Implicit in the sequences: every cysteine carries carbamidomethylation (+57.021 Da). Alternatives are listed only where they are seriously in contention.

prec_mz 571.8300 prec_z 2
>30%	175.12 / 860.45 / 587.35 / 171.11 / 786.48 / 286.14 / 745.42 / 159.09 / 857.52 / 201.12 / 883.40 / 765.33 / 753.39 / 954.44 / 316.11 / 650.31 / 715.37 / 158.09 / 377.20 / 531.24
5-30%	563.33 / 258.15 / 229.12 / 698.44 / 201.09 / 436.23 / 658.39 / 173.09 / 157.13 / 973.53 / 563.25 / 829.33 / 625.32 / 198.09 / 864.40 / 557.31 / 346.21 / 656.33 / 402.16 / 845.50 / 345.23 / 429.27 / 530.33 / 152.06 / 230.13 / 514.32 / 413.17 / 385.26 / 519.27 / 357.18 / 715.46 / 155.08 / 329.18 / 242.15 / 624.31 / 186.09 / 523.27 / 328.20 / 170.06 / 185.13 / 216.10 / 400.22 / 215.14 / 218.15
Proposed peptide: DGLAAKGELLR (confidence 0.99)
PTMs: none; Chemical formula: C49H87N15O16; Calculated mass: 1141.6455 Da; Mass error: -0.1 ppm; Intensity explained: 27%; Backbone bonds with an ion: 6 of 10; Protein: Peptidase T (pepT, Q5LLU1); Location: 291-301; Species: Ruegeria pomeroyi; Neutral mass: 1141.645 Da; Stretches of unproven order: G2-L3, A5-K6, E8-L10
Identified fragments:
m/z 158.09: y1-NH3
m/z 175.12: y1
m/z 242.15: internal GLA
m/z 258.15: a3
m/z 286.14: b3
m/z 328.20: internal AAKG
m/z 329.18: a4
m/z 357.18: b4
m/z 429.27: y8 2+
m/z 514.32: y10 2+
m/z 530.33: y4
m/z 587.35: y5
m/z 786.48: y7
m/z 857.52: y8

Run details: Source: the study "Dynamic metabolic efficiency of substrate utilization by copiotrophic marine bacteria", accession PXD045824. The study's record names Alteromonas macleodii and Ruegeria pomeroyi DSS-3. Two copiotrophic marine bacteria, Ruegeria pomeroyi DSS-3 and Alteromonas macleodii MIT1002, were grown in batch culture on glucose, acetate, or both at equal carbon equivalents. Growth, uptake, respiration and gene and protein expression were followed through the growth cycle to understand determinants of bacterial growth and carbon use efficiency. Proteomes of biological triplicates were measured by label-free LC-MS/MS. Peptides were generated by digestion with trypsin. MS/MS acquired on Orbitrap Fusion.